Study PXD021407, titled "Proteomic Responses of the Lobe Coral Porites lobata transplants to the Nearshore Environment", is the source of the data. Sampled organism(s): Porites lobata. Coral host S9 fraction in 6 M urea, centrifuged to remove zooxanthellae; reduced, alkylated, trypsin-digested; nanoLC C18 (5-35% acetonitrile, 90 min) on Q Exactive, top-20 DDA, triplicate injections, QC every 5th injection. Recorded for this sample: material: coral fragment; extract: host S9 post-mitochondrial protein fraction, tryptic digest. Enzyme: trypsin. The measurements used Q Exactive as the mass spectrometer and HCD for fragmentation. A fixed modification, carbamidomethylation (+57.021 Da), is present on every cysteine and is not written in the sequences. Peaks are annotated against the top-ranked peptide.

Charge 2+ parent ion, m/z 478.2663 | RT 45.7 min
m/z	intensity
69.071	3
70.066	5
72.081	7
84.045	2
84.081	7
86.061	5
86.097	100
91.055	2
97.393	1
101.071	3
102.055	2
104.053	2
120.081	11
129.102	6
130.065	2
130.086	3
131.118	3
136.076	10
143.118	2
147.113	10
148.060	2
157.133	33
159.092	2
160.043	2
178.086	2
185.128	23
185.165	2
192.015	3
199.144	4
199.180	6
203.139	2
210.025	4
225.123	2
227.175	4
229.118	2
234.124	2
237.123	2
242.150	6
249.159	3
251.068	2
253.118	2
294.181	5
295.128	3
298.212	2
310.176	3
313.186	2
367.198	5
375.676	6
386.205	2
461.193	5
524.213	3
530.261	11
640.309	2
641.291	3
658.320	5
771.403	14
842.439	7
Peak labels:
  147.113 y1
  310.176 y2
  367.198 y3
  530.261 y4
  658.320 y5
  771.403 y6
  386.205 y6 2+
  842.439 y7
  185.128 b2
  298.212 b3
  129.102 y1-H2O
  130.086 y1-NH3
  641.291 y5-NH3
  157.133 a2
  242.150 internal LQ
  313.186 internal ALQ
  84.045 immonium Q-NH3
  84.081 immonium K-NH3
  86.097 immonium L/I
  101.071 immonium Q
  136.076 immonium Y
Putative peptide: LALQYGYK, 0.99
Precursor error: +0.6 ppm; Share of listed intensity explained: 69%; From protein: NADP-dependent oxidoreductase domain-containing protein (PLOB_00000505, A0ABN8MSU9); Species: Porites lobata; Neutral mass: 954.518 Da